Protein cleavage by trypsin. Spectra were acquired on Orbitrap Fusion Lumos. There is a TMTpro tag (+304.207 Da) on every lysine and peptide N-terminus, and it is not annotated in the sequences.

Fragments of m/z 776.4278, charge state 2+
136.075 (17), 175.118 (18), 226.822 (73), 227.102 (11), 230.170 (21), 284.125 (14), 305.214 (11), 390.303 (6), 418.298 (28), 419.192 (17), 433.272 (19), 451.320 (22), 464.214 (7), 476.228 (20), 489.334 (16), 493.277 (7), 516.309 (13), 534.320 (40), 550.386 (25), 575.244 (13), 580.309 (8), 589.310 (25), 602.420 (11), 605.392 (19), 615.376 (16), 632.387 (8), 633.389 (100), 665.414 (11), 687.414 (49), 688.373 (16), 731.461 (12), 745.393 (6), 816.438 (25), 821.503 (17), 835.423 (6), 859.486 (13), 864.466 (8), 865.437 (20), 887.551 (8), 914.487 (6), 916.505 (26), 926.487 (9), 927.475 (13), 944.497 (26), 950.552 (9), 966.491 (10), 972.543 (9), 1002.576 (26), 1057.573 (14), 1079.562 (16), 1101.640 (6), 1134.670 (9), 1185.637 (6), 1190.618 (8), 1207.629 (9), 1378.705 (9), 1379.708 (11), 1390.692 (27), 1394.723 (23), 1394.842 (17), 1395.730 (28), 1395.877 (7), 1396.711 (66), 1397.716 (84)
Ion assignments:
- 175.118: y1+
- 687.414: y6+
- 972.543: y9+
- 1190.618: y11+
- 493.277: b2+
- 580.309: b3+
- 865.437: b6+
- 966.491: b7+
- 1079.562: b8+
- 305.214: cleaved tag
Peptide matches:
  GMSGLDTLNALR (0.90)
Formula: C59[13C]7H115N17[15N]2O21S
Matched intensity: 12%
Bonds covered: 7 of 11
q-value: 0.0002
Residues whose order the peaks leave open: G4-D6, N9-L11
Further peaks fit a co-eluting peptide: LALEGVDVK, 2+, precursor 776.48. Ions: y1+ 451.320, b2+ 489.334, y2+ 550.386, b3+ 602.420, y3+ 665.414, b4+ 731.461, y5+ 821.503, b6+ 887.551, y6+ 950.552, b7+ 1002.576, b8+ 1101.640, y8+ 1134.670